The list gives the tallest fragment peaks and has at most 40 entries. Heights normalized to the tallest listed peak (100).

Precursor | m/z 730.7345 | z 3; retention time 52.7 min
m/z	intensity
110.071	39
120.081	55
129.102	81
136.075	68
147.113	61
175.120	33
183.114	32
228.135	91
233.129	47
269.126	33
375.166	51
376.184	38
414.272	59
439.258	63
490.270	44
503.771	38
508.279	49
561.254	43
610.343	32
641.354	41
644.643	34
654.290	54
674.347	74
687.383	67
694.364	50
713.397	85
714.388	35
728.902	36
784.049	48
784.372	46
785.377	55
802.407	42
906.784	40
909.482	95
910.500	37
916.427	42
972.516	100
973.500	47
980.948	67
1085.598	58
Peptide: LGGLTQAPGNPVLAVQINQD(+57.02)K
Estimated confidence: 40%
Other candidates: nothing close
Precursor neutral mass: 2189.182 Da
Fragment annotation: y1-H2O = 129.10, y1 = 147.11, b3 = 228.14, int(PGN) = 269.13, y5 = 674.35, y6-NH3 = 785.38, y6 = 802.41, b10 = 909.48, y8 = 972.52, y9 = 1085.60

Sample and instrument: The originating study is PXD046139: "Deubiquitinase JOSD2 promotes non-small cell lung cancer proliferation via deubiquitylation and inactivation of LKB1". Taxon: Homo sapiens. The study asks how the deubiquitinase JOSD2 promotes non-small cell lung cancer growth, and it identifies LKB1 as a substrate whose kinase activity JOSD2 suppresses. Sample conditions: material: cell lysate affinity pull-down. Proteolysis was carried out with trypsin. Precursors were fragmented using HCD; instrument: Q Exactive Plus.